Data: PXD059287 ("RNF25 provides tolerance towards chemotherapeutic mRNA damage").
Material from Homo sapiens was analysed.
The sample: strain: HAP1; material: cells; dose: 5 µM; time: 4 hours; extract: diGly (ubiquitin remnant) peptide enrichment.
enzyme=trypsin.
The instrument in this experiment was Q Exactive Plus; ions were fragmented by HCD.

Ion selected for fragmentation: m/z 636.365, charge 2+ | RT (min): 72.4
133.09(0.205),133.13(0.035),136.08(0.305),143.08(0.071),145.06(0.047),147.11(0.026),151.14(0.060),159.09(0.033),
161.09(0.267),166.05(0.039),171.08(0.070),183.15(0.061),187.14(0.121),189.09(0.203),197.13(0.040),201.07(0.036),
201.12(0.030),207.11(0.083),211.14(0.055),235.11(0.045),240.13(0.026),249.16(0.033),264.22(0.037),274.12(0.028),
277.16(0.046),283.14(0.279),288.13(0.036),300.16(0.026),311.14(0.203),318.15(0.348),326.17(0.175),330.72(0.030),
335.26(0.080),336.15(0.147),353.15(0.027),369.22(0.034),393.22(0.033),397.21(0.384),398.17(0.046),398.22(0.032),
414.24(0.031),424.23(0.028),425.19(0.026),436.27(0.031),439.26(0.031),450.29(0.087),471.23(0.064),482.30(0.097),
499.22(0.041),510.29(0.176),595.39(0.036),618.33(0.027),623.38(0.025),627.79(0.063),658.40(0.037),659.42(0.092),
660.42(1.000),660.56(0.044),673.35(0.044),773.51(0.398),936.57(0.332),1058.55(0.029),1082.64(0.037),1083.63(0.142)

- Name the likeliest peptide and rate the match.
  TSFYLPLDAIK[Label:2H(4)]
ID confidence: 0.99
Next best: none close

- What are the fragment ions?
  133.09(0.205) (unassigned),133.13(0.035) (y1-H2O),136.08(0.305) (imm. Y),143.08(0.071) (unassigned),145.06(0.047) (unassigned),147.11(0.026) (unassigned),151.14(0.060) (y1),159.09(0.033) (unassigned),
161.09(0.267) (a2),166.05(0.039) (unassigned),171.08(0.070) (b2-H2O),183.15(0.061) (int. LP-CO),187.14(0.121) (unassigned),189.09(0.203) (b2),197.13(0.040) (unassigned),201.07(0.036) (unassigned),
201.12(0.030) (unassigned),207.11(0.083) (int. SF-CO),211.14(0.055) (int. LP),235.11(0.045) (int. SF),240.13(0.026) (unassigned),249.16(0.033) (int. YL-CO),264.22(0.037) (y2),274.12(0.028) (unassigned),
277.16(0.046) (int. YL),283.14(0.279) (int. FY-CO),288.13(0.036) (unassigned),300.16(0.026) (int. LDA),311.14(0.203) (int. FY),318.15(0.348) (b3-H2O),326.17(0.175) (int. PLD),330.72(0.030) (y6++),
335.26(0.080) (y3),336.15(0.147) (b3),353.15(0.027) (unassigned),369.22(0.034) (unassigned),393.22(0.033) (unassigned),397.21(0.384) (int. PLDA),398.17(0.046) (unassigned),398.22(0.032) (unassigned),
414.24(0.031) (unassigned),424.23(0.028) (unassigned),425.19(0.026) (unassigned),436.27(0.031) (unassigned),439.26(0.031) (int. LPLD),450.29(0.087) (y4),471.23(0.064) (a4),482.30(0.097) (unassigned),
499.22(0.041) (b4),510.29(0.176) (int. PLDAI),595.39(0.036) (unassigned),618.33(0.027) (unassigned),623.38(0.025) (unassigned),627.79(0.063) (unassigned),658.40(0.037) (unassigned),659.42(0.092) (unassigned),
660.42(1.000) (y6),660.56(0.044) (unassigned),673.35(0.044) (unassigned),773.51(0.398) (y7),936.57(0.332) (y8),1058.55(0.029) (unassigned),1082.64(0.037) (unassigned),1083.63(0.142) (y9)

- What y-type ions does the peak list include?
  y1, y2, y3, y4, y6, y7, y8 and y9.

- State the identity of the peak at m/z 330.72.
  The ion y6++ gives the peak at m/z 330.72; it corresponds to the last 6 residues (PLDAIK), charge 2+.

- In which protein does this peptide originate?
  Ras association domain-containing protein 5 (RASSF5, Q8WWW0), residues 278 to 288.